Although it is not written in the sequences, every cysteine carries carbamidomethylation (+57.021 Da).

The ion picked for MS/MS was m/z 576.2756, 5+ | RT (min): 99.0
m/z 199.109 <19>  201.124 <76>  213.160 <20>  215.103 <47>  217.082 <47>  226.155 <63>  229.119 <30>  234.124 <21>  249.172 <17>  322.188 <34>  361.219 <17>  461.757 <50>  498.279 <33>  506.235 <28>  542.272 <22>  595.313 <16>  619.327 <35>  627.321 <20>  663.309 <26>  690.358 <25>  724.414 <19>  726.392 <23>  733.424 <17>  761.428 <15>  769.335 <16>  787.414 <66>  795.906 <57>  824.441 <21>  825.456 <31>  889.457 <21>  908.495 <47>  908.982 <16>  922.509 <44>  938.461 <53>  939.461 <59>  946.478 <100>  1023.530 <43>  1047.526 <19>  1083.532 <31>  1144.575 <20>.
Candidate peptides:
  DVTDIADDGCPKPPEIAHGYVEHSVR, probability 90%
Molecular formula: C123H189N35O43S | Mass error: +0.6 ppm | Explained intensity: 30% | Bonds covered: 9 of 25 | Protein: Haptoglobin (HP, P00738) | Observed mass: 2876.342 Da | Order not shown by the fragments: D1-V2, T3-K12, P13-A17, S24-R26
Explained peaks: b2 at 215.103; internal IAH at 322.188; y3 at 361.219; y4 at 498.279; y9^2+ at 542.272; y5 at 627.321; y6 at 726.392; y14^2+ at 795.906; y7 at 889.457; y8 at 946.478; y9 at 1083.532
Likely interfering peptide: VPVNWSHVNKPPYPALGGNMK/4 at m/z 577.05, with y6 at 619.327; y7 at 690.358; y8 at 787.414; y10 at 1047.526

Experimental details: The sample comes from Homo sapiens. Sample details: material: colon mucosa biopsy (sigmoid); clinical group: healthy control; method: nanoLC C18, Q Exactive Plus, positive DDA, label-free. For these spectra the fragmentation method was HCD.